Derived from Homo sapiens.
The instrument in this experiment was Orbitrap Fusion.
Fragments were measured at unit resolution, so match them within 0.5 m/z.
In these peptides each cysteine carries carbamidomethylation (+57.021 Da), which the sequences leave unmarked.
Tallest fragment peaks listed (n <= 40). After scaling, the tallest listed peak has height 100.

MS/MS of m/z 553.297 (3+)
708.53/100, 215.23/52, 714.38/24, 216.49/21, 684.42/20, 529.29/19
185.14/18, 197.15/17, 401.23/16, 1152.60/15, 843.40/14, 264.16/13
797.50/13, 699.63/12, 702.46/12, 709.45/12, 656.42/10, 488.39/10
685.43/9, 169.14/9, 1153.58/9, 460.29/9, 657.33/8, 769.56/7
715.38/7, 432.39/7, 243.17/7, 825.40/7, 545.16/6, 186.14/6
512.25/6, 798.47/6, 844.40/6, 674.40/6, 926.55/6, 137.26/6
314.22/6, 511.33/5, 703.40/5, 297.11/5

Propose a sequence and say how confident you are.
1. ELPR[Label:13C(6)15N(4)]PVLEGQQSER[Label:13C(6)15N(4)] (0.99)

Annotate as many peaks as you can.
708.53 y12²⁺ | 215.23 a2 | 714.38 y6 | 684.42 b6-H2O | 529.29 y4 | 185.14 y1 | 401.23 y3 | 1152.60 y10 | 843.40 y7 | 797.50 b7-H2O | 699.63 y12-H2O²⁺ | 702.46 b6 | 488.39 b4-H2O | 1153.58 y10 isotope | 657.33 y5 | 715.38 y6 isotope | 243.17 b2 | 825.40 y7-H2O | 512.25 y4-NH3 | 844.40 y7 isotope | 674.40 a6 | 926.55 b8-H2O | 314.22 y2 | 511.33 y4-H2O | 703.40 b6 isotope | 297.11 y2-NH3